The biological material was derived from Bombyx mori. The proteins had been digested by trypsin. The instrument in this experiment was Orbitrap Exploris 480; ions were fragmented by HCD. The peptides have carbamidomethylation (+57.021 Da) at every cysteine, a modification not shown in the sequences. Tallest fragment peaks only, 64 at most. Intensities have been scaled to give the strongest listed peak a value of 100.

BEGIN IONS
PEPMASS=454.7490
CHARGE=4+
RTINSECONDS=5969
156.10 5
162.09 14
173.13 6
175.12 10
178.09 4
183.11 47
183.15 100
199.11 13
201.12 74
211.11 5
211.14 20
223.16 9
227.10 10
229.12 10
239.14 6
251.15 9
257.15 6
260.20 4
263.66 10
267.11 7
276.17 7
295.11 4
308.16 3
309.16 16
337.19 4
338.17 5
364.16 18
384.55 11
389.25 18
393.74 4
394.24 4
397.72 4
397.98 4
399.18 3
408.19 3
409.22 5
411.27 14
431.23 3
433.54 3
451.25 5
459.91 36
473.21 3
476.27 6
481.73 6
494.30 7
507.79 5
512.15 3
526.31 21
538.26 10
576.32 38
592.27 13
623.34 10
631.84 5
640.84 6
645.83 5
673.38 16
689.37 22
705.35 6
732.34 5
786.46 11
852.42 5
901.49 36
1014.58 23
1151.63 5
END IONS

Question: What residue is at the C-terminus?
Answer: Arginine (R).

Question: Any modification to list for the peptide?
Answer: Modifications to report: none.

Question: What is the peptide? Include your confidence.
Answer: EVPIPEHIDIFHLTR
ID confidence: 0.99

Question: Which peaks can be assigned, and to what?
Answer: {"internal-PI-CO": 183.15, "a2+": 201.12, "y9++": 576.32, "y7+": 901.49, "y11+++": 459.91, "y8+": 1014.58, "y11++": 689.37, "y4+": 526.31, "internal-PI": 211.14, "y3+": 389.25, "internal-PEH": 364.16, "y5+": 673.38, "internal-PEHID": 592.27, "internal-PE-CO": 199.11, "y9+++": 384.55, "y6+": 786.46, "y1+": 175.12, "internal-PE": 227.10, "y4++": 263.66, "b2+": 229.12, "internal-HI-CO": 223.16, "internal-HI": 251.15, "y2+": 276.17, "internal-EH": 267.11, "internal-PEHIDI": 705.35, "y10++": 640.84, "b11++": 645.83, "y9+": 1151.63, "b2-H2O+": 211.11, "y7++": 451.25, "y10-H2O++": 631.84, "y8++": 507.79, "y13++++ isotope": 397.98, "y13++++": 397.72, "y5++": 337.19, "y6++": 393.74, "b3-H2O+": 308.16}